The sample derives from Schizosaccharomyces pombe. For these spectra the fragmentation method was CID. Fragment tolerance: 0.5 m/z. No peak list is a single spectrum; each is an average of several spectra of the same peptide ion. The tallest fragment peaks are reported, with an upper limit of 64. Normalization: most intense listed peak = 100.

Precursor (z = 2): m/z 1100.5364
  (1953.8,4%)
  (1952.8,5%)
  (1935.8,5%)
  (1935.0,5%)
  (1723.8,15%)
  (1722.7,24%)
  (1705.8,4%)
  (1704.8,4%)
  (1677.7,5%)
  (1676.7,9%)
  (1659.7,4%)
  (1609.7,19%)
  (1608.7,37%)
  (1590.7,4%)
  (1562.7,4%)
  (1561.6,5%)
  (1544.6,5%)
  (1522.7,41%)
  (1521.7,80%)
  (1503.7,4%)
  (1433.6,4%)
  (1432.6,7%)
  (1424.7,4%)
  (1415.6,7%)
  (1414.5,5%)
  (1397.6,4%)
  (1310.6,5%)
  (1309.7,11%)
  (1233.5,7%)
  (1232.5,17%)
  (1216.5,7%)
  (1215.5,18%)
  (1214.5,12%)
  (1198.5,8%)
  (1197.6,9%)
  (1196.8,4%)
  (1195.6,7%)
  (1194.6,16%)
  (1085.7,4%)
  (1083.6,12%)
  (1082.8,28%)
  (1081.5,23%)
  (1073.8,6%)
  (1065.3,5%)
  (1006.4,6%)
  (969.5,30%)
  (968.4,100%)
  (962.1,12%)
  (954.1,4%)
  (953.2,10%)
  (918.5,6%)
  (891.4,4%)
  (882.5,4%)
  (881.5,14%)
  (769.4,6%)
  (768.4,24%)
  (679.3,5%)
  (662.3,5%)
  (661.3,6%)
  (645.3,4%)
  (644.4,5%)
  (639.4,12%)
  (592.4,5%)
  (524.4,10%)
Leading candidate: YNSLNSPDDLISLEDYITK, probability 99%
Modified residues: none | Formula: C97H150N22O36 | Calculated monoisotopic mass: 2199.0583 Da | Matched intensity: 84% | Bond coverage: 15 of 18 | Source protein: Heat shock protein 90 homolog (swo1, P41887) | Order not fixed by the main ion series: Y1-N2, Y16-I17, T18-K19
Fragment assignments:
mz,ion
524.4,y4
639.4,y5 +D
768.4,y6 +E
881.5,y7 +L
968.4,y8 +S
1081.5,y9 +I
1194.6,y10 +L
1309.7,y11 +D
1424.7,y12 +D
1521.7,y13 +P
1608.7,y14 +S
1722.7,y15 +N
918.5,y16(2+) +L
962.1,y17(2+) +S
679.3,b6
891.4,b8 +PD
1006.4,b9 +D
1232.5,b11 +LI
1432.6,b13 +SL
1561.6,b14 +E
1676.7,b15 +D
1952.8,b17 +YI
1503.7,y13-H2O
1590.7,y14-H2O
1704.8,y15-H2O
953.2,y17-H2O(2+)
661.3,b6-H2O
1214.5,b11-H2O
1215.5,b11-NH3
1415.6,b13-NH3
1544.6,b14-NH3
1659.7,b15-NH3
769.4,y6+i
882.5,y7+i
969.5,y8+i
1195.6,y10+i
1216.5,b11-NH3+i
1233.5,b11+i
1310.6,y11+i
1433.6,b13+i
1522.7,y13+i
1562.7,b14+i
1609.7,y14+i
1677.7,b15+i
1723.8,y15+i
1953.8,b17+i